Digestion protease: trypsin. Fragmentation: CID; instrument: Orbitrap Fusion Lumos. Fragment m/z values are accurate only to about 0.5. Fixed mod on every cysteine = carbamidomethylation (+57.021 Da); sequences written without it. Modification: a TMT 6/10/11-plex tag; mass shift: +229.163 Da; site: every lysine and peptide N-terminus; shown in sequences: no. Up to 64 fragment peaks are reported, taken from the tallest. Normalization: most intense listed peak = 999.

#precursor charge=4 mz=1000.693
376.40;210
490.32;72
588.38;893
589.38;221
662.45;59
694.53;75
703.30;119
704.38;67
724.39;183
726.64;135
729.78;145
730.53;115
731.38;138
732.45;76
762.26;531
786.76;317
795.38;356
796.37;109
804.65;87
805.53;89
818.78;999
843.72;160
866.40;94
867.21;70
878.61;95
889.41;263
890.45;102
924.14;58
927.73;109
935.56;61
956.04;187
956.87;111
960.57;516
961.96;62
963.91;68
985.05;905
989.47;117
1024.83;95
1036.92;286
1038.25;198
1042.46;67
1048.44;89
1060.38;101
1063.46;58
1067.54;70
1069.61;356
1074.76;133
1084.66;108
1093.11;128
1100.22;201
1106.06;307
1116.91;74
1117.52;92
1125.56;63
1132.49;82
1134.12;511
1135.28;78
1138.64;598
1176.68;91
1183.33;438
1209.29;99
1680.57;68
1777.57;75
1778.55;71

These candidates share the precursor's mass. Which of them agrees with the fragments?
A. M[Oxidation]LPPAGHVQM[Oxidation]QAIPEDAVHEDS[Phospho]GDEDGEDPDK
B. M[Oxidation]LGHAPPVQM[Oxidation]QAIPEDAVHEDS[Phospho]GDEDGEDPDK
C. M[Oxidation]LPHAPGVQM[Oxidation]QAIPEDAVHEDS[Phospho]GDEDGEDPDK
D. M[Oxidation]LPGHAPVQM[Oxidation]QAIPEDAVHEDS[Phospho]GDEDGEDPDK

It is C, M[Oxidation]LPHAPGVQM[Oxidation]QAIPEDAVHEDS[Phospho]GDEDGEDPDK. How many b and y ions does each candidate match? 28 for A, 27 for B, 30 for C and 26 for D.

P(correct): 0.98
Interpreted peaks:
818.78: b13^2
985.05: y24^3
588.38: y3
1138.64: y29^3
762.26: b19^3 or b12^2
1183.33: y19^2
795.38: b5
1069.61: y17^2 or y27^3
1036.92: y26^3
889.41: y6
589.38: y3 iso1
376.40: y1
724.39: b4
843.72: b21^3
726.64: b11^2
1093.11: y28^3
703.30: y4
989.47: b16^2
796.37: b5 iso1
890.45: y6 iso1
1024.83: b17^2
878.61: y14-H3PO4^2
1176.68: b9
1048.44: b8
490.32: b2
963.91: y16-H3PO4^2
704.38: y4 iso1
1125.56: y18-H2O^2
662.45: b10^2